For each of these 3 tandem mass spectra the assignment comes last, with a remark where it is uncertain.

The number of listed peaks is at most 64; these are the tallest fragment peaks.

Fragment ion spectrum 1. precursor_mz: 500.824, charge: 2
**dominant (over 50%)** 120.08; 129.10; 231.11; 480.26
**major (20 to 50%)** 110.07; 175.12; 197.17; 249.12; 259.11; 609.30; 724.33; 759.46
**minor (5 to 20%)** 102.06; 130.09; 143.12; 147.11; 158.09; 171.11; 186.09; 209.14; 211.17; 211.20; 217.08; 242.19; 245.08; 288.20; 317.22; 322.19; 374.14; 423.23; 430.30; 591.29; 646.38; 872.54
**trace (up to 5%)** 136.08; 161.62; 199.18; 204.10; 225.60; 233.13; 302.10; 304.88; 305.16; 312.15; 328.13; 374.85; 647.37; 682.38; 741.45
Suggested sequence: KILSELGIK - secure, 99%
Matched intensity: 30% | Protein's organism: Bacillus subtilis
Interpreted peaks: 102.06 (imm(E)); 129.10 (y1-18); 130.09 (y1-17); 147.11 (y1); 242.19 (b2); 317.22 (y3); 430.30 (y4); 646.38 (y6); 741.45 (b7); 759.46 (y7); 872.54 (y8)

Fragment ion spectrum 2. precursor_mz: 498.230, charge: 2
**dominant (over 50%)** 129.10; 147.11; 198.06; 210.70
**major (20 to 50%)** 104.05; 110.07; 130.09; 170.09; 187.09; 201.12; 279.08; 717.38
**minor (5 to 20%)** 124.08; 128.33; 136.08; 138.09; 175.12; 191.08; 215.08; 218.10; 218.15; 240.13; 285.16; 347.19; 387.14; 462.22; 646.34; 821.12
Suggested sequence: M(+15.99)MAAIDEAK - favoured, 65%; alternatively MM(+15.99)AAIDEAK - outside chance, 35%
Protein's organism: Bacillus subtilis
Interpreted peaks (best match): 104.05 (imm(M)); 129.10 (y1-18); 130.09 (y1-17); 147.11 (y1); 201.12 (y2-17); 215.08 (b2-64); 218.15 (y2); 279.08 (b2); 347.19 (y3); 462.22 (y4); 646.34 (y6); 717.38 (y7)

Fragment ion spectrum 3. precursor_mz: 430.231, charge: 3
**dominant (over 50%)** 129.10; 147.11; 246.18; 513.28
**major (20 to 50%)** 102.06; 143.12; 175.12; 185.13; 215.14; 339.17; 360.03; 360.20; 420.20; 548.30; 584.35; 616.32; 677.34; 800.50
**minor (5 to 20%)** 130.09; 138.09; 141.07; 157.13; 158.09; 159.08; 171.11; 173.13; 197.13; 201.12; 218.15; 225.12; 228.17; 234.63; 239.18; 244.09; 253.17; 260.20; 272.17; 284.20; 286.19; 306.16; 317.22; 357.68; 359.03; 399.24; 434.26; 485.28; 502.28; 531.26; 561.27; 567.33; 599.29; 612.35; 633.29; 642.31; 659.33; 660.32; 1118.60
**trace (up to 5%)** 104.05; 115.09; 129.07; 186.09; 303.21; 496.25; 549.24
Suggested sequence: IRENVENMRK - secure, 99%
Matched intensity: 43% | Protein's organism: Bacillus subtilis
Interpreted peaks: 102.06 (imm(E)); 104.05 (imm(M)); 129.10 (y1-18); 130.09 (y1-17); 147.11 (y1); 253.17 (b2-17); 286.19 (y2-17); 303.21 (y2); 399.24 (b3); 434.26 (y3); 485.28 (a4); 496.25 (b4-17); 513.28 (b4); 548.30 (y4); 584.35 (a5); 612.35 (b5); 659.33 (y5-18); 660.32 (y5-17); 677.34 (y5)

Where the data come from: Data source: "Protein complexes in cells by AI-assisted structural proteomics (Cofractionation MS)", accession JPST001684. The origin of the sample is Bacillus subtilis subsp. subtilis str. 168. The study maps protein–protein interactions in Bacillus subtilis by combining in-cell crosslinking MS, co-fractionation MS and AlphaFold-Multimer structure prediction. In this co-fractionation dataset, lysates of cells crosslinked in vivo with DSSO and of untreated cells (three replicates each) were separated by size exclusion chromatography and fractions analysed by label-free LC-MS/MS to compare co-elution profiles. The digesting enzyme was trypsin. Spectra were acquired on Q Exactive.